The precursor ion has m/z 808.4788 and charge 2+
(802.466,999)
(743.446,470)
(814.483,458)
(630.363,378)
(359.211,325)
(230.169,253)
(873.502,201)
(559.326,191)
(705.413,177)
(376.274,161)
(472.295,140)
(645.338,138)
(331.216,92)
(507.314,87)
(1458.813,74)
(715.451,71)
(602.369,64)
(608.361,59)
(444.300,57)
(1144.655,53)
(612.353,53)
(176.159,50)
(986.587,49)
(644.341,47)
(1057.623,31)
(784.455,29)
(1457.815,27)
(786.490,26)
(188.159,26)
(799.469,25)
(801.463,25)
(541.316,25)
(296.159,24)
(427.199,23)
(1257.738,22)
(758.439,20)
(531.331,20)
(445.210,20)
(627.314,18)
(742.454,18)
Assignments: 376.274 y1; 507.314 y2; 608.361 y3; 705.413 y4; 802.466 y5; 873.502 y6; 986.587 y7; 1057.623 y8; 1144.655 y9; 1257.738 y10; 359.211 b1; 472.295 b2; 559.326 b3; 630.363 b4; 743.446 b5; 814.483 b6; 784.455 y5-H2O; 541.316 b3-H2O; 612.353 b4-H2O; 331.216 a1; 444.300 a2; 531.331 a3; 602.369 a4; 715.451 a5; 786.490 a6; 799.469 precursor-H2O++; 296.159 internal PPT; 427.199 internal PPTM; 230.169 cleaved tag
Best match: [TMT6plex]-EISALAPPTMK[TMT6plex] (very strong, 99%)
PTMs: a TMT 6/10/11-plex tag on the N-terminus and a TMT 6/10/11-plex tag on K11
Error: +0.6 ppm
Intensity explained: 91%
Bonds covered: 10 of 10

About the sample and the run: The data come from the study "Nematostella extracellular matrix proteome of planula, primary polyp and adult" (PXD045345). The sample originates from Nematostella vectensis. Conditions of this sample: material: decellularized mesoglea (extracellular matrix). The peptides come from proteins digested with trypsin. The instrument used was Q Exactive.